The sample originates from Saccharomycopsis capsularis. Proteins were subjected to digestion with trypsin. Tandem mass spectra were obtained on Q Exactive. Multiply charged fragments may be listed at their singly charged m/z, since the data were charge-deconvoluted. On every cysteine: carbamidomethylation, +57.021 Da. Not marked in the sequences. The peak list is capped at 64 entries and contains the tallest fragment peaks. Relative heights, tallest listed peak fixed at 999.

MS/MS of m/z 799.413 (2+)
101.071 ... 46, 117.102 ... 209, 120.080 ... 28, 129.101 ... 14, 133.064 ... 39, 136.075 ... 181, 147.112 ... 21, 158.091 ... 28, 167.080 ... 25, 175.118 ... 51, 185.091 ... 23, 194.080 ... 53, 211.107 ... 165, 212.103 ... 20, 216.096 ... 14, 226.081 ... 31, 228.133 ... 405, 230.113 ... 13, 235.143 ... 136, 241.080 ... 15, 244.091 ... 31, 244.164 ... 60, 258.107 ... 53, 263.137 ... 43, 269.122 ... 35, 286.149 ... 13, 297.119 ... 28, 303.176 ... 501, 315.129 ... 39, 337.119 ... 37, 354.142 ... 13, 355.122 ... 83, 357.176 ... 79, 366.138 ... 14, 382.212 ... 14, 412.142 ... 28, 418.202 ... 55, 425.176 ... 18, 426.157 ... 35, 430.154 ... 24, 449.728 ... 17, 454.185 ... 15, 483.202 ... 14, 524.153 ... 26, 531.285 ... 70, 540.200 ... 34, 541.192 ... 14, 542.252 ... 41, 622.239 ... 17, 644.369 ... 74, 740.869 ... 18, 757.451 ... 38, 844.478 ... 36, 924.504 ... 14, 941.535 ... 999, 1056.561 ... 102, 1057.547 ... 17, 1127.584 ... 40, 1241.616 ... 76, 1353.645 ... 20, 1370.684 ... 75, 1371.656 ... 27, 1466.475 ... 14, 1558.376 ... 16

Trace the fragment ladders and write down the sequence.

The 2+ precursor at m/z 799.413 corresponds to a neutral mass of 1596.811 Da.

y series, C-terminal end first, starting from the mass of water plus a proton (19.018):
y1 175.118: +156.100 = R
y2 303.176: +128.058 = Q
y3 418.202: +115.026 = D
y4 531.285: +113.083 = L/I
y5 644.369: +113.084 = L/I
y6 757.451: +113.082 = L/I
y7 844.478: +87.027 = S
y8 941.535: +97.057 = P
y9 1056.561: +115.026 = D
y? 1370.684: +314.123 = possibly Q + W
Gap from the last y ion to MH+: 227.13 = possibly A + R, or L/I + N, or Q + V

b series (read from the N-terminus; start 1.007, a proton):
b2 228.133: +227.126 = possibly A + R, or L/I + N, or Q + V
b3 357.176: +129.043 = E
b5 542.252: +185.076 = possibly A + N, or G + Q

These steps get as far as [227.126]E[185.076]DPSLLLDQR, leaving the gaps open. Leu and Ile weigh the same, so both are written L.

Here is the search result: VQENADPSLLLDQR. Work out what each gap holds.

- VQ: calculated 227.127, observed 227.126
- NA: calculated 185.080, observed 185.076
Whole peptide: calculated 1596.811 Da, measured 1596.811.

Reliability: high
Fragment assignments: {"101.071": "Imm-Q", "158.091": "y1-NH3", "167.080": "internal PS-H2O", "175.118": "y1", "185.091": "internal PS", "211.107": "b2-NH3", "216.096": "internal EN-CO", "226.081": "internal EN-H2O", "228.133": "b2", "230.113": "internal QE-CO", "244.091": "internal EN", "258.107": "internal QE", "286.149": "y2-NH3", "297.119": "internal ENA-H2O", "303.176": "y2", "315.129": "internal ENA", "357.176": "b3", "418.202": "y3", "430.154": "internal ENAD", "531.285": "y4", "542.252": "b5", "644.369": "y5", "740.869": "y13-H2O++", "757.451": "y6", "844.478": "y7", "924.504": "y8-NH3", "941.535": "y8", "1056.561": "y9", "1353.645": "y12-NH3", "1370.684": "y12"}